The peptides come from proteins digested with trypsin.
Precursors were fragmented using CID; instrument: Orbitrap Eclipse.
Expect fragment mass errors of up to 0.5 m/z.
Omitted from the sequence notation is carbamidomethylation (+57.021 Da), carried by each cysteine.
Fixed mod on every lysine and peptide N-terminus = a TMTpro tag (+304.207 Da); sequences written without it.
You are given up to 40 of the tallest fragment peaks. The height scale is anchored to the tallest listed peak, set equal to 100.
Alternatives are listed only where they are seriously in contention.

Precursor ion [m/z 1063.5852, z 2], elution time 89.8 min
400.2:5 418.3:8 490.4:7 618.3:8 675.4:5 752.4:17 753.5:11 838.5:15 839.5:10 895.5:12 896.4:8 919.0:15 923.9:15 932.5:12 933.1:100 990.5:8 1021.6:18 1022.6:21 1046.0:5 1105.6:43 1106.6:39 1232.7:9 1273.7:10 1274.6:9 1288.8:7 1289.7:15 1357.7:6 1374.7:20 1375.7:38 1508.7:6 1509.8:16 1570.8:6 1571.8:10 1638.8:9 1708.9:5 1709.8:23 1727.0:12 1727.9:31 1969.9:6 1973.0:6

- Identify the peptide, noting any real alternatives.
  IAEGYGPLPATPVGVHPF
Conf.: 99%

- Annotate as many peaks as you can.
  400.2 y(3), 418.3 b(1), 618.3 b(3), 675.4 b(4), 752.4 y(7), 838.5 b(5), 895.5 b(6), 896.4 b(6) isotope, 932.5 b(16)++, 1021.6 y(10), 1105.6 b(8), 1273.7 b(10), 1274.6 b(10) isotope, 1288.8 y(13), 1357.7 b(11)-NH3, 1374.7 b(11), 1508.7 y(15), 1570.8 b(13), 1727.0 b(15)

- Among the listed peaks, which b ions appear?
  b1, b3, b4, b5, b6, b8, b10, b11, b13, b15 and b16.